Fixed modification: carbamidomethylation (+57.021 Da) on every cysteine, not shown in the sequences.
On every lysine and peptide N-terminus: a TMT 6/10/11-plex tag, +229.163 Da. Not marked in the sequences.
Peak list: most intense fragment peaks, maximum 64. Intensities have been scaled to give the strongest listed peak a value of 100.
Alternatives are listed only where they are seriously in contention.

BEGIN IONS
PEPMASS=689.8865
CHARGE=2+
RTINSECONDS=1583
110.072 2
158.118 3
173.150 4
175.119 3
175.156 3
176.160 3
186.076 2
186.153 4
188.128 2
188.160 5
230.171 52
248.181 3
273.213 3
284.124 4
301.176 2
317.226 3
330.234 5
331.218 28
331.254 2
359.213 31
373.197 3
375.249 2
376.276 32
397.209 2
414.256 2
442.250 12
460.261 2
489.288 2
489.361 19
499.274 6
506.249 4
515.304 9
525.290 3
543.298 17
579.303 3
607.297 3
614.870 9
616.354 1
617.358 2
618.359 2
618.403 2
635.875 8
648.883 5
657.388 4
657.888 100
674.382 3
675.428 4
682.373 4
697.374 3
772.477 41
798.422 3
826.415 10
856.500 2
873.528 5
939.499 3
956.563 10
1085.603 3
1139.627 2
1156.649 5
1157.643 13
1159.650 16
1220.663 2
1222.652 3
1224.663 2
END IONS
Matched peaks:
ion	m/z
parent-64(2+)	657.888
whole tag	230.171
y5	772.477
y1	376.276
b1	359.213
a1	331.218
y2	489.361
b3-64	543.298
b2-64	442.250
b6-64	826.415
y7-64	956.563
y6	873.528
y4	675.428
b2	506.249
internal PGE	284.124
b3	607.297
b7-64	939.499
a3	579.303
b5-64	697.374
y6-17	856.500
y3	618.403
internal PGEI	397.209
Peptide call: EM[Oxidation]TPGEIK [near certain]
Modifications: oxidation on M2
Molecular formula: C54[13C]8H105N11[15N]2O19S
Calculated mass: 1377.7579 Da
Mass error: +0.4 ppm
Bond coverage: 7 of 7
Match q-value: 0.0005
Protein match: Phosphorylase b kinase regulatory subunit alpha, skeletal muscle isoform (Phka1, P18826)
Species: Mus musculus
Order taken from the database: none

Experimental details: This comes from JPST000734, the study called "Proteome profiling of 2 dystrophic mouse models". organism=Mus musculus. Sample details: strain: C57BL/6 background; material: tibialis anterior muscle; health: mixed: healthy and Duchenne muscular dystrophy models; time: 80 weeks of age; multiplexed genotypes: wild type, mdx, mdx52 (3 mice each); fraction: IEF fraction 45. Digested with trypsin. Which instrument and fragmentation? Q Exactive and HCD.